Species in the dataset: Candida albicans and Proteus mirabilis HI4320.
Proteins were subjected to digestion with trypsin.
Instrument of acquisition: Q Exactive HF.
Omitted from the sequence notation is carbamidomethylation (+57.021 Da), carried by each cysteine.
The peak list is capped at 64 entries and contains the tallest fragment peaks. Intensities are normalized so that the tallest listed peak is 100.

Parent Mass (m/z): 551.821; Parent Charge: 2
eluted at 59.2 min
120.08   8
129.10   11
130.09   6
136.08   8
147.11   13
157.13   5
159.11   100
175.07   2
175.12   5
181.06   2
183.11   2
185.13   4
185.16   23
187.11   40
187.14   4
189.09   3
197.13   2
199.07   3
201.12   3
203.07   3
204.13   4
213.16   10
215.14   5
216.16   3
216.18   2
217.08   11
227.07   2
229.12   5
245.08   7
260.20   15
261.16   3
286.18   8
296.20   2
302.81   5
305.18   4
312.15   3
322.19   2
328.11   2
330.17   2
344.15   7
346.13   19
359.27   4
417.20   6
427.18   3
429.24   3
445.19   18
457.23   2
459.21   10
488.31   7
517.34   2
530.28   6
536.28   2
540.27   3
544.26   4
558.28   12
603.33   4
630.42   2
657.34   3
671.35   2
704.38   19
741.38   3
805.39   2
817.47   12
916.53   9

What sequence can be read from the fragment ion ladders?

From precursor m/z 551.821 and charge 2+, the neutral mass comes to 1101.627 Da.

Stepping through the y ions from the C-terminus, beginning from water plus a proton (19.018):
y1 147.11: +128.09 = K
y2 260.20: +113.09 = L/I
y3 359.27: +99.07 = V
y4 488.31: +129.04 = E
y5 603.33: +115.02 = D
y6 704.38: +101.05 = T
y7 817.47: +113.09 = L/I
y8 916.53: +99.06 = V
Taking the last y ion from MH+ leaves 186.10 = maybe S + V; order not shown

b fragments, read from the N-terminus, starting with one proton (1.007):
b2 187.11: +186.10 = maybe S + V; order not shown
b3 286.18: +99.07 = V

What the steps support is {186.10}VLTDEVLK; they leave the rest open. Mass does not tell L from I, so L stands for either.

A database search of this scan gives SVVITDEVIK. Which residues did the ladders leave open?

Gap 186.10 -> SV (186.100)
Calculated mass 1101.628 Da; observed 1101.627 Da.

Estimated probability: 99%
Peaks accounted for:
159.11  a2
187.11  b2
185.16  VI-CO internal
704.38  y6
346.13  TDE internal
445.19  TDEV internal
260.20  y2
147.11  y1
817.47  y7
129.10  y1-H2O
217.08  TD internal
459.21  ITDE internal
213.16  VI internal
916.53  y8
286.18  b3
245.08  DE internal
344.15  DEV internal
488.31  y4
130.09  y1-NH3
229.12  EV internal
215.14  IT internal
603.33  y5
187.14  IT-CO internal
359.27  y3
201.12  EV-CO internal
429.24  VITD internal
199.07  TD-H2O internal
312.15  ITD-H2O internal
189.09  TD-CO internal
457.23  DEVI internal
330.17  ITD internal
197.13  IT-H2O internal
227.07  DE-H2O internal
328.11  TDE-H2O internal